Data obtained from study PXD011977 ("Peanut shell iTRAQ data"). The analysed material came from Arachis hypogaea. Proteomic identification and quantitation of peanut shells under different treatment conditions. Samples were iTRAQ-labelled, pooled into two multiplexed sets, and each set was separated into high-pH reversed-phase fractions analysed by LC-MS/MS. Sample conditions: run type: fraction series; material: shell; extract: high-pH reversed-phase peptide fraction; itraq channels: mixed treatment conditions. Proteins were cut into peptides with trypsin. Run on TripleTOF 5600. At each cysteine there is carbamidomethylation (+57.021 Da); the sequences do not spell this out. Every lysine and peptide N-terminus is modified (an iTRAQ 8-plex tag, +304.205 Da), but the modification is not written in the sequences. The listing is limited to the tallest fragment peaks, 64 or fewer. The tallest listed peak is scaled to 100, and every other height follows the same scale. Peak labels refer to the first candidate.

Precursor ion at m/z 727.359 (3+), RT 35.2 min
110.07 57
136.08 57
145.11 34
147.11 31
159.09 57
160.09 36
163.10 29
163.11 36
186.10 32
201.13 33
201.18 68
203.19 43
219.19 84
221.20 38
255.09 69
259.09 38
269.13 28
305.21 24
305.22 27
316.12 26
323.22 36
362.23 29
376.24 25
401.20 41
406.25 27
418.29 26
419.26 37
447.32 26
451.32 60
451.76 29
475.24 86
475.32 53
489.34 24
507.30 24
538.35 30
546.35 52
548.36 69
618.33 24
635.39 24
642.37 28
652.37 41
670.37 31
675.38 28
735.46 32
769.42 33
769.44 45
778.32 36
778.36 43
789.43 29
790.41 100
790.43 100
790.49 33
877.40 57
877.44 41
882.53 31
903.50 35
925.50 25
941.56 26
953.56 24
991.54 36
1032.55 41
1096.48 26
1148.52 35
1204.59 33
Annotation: 159.09 is immonium W, 362.23 is b1+, 447.32 is a2+, 475.24 is y3+, 475.32 is b2+, 546.35 is b3+, 778.36 is y6+, 790.43 is b5+, 903.50 is b6+, 1032.55 is b7+, 1148.52 is y10+, 1204.59 is b9+
Peptide matches:
1. GLAEDIEN[Deamidated]GVVSTDWNR (0.95)
Mods: deamidation on N8
Chemical formula: C86[13C]7H146N25[15N]O34
Matched intensity: 23%
Protein: SNU114 homolog (Ahy_A01g001309, A0A445EN56)
Observed mass: 2179.055 Da
Residues the ladder does not order: E4-D5, N8-G9, S12-D14, W15-R17